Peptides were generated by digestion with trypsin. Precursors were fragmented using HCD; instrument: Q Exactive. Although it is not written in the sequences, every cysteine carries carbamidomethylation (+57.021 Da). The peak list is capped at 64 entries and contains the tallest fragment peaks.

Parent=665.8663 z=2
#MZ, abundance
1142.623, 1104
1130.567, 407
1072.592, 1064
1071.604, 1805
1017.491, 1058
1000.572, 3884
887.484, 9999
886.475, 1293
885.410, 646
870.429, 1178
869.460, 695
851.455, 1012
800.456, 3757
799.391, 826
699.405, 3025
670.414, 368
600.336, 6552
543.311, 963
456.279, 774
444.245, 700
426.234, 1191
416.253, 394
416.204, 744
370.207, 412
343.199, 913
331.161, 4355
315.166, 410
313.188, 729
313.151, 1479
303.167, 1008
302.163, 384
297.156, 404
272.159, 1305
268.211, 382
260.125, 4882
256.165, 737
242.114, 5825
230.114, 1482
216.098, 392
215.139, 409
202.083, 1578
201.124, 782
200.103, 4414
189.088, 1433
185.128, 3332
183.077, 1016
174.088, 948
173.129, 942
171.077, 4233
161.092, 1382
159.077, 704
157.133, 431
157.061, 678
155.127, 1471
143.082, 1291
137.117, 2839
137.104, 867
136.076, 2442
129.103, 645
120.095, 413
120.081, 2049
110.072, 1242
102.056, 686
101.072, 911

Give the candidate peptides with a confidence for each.
TSAALSTVGSAISR(+10.01)
Reliability: 99%

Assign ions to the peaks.
int. AA 143.082, int. SA 159.077, a2 161.092, b2-H2O 171.077, int. LS-CO 173.129, y1 185.128, b2 189.088, int. LS 201.124, int. GSA 216.098, int. SAA 230.114, b3-H2O 242.114, int. AAL 256.165, b3 260.125, y2 272.159, a4 303.167, b4-H2O 313.151, int. VGSA 315.166, b4 331.161, int. SAAL 343.199, a5 416.253, b5-H2O 426.234, b5 444.245, y4 456.279, y5 543.311, y6 600.336, y7 699.405, y8 800.456, y9-H2O 869.460, y9 887.484, y10 1000.572, y11 1071.604